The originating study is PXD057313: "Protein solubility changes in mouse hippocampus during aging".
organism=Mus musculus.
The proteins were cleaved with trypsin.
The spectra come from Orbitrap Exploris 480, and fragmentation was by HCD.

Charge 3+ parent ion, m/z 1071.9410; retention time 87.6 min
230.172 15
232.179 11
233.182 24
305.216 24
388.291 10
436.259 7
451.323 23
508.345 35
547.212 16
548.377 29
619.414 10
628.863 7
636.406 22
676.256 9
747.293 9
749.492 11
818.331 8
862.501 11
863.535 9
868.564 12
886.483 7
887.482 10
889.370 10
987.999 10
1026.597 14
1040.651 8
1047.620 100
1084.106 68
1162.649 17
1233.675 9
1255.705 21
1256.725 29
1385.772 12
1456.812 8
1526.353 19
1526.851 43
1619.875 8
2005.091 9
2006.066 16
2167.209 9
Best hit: (tmtpro)-MK(tmtpro)TATDEAYK(tmtpro)DPSNLQGK(tmtpro)
Chance of being right: 99%
Could also be: -
Formula: C116[13C]28H237N27[15N]8O43S; Theoretical neutral mass: 3212.7857 Da; Precursor error: +4.8 ppm; Explained intensity: 58%; Backbone bonds with an ion: 14 of 17; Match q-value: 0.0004; Source protein: Spectrin alpha chain, non-erythrocytic 1 (Sptan1, P16546); Position in protein: 593-610; Observed mass: 3212.801 Da; Residues the ladder does not order: T3-A4, T5-D6, P12-S13
Annotated peaks: 451.32 = y1 | 508.35 = y2 | 636.41 = y3 | 749.49 = y4 | 863.54 = y5 | 1047.62 = y7 | 1162.65 = y8 | 436.26 = b1 | 868.56 = b2 | 1040.65 = b4 | 1256.73 = b6 | 628.86 = b6++ | 1385.77 = b7 | 1456.81 = b8 | 1619.88 = b9 | 1026.60 = b10++ | 2167.21 = b11 | 1084.11 = b11++ | 305.22 = whole tag